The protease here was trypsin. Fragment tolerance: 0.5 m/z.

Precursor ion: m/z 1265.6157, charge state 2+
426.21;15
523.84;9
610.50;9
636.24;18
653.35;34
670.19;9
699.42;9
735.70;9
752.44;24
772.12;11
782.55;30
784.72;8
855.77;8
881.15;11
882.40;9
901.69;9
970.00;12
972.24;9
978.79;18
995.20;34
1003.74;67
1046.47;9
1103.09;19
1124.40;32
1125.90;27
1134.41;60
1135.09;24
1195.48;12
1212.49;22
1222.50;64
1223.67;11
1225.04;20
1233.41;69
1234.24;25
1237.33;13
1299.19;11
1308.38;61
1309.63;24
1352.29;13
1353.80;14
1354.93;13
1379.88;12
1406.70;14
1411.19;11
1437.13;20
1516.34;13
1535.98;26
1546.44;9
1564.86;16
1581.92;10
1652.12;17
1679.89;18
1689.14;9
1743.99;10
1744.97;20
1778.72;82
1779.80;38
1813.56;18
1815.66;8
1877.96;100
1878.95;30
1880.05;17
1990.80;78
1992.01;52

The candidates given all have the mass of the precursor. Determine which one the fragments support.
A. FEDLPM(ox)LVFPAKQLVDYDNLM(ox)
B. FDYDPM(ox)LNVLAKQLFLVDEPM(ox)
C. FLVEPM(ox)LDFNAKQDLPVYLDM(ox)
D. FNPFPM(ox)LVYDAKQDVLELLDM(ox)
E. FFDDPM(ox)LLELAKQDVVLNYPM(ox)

(E)

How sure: confident, 99%
Interpreted peaks: y3 (426.21); y5-NH3 (636.24); y5 (653.35); y6 (752.44); b7 (882.40); b8 (995.20); y17²⁺ (1003.74); b9 (1124.40); b19²⁺ (1134.41); y10 (1222.50); y10 M+1 (1223.67); b10 (1237.33); b11 (1308.38); y12 (1406.70); b13 (1564.86); b14 (1679.89); b15 (1778.72); b15 M+1 (1779.80); b16 (1877.96); b16 M+1 (1878.95); b17 (1990.80)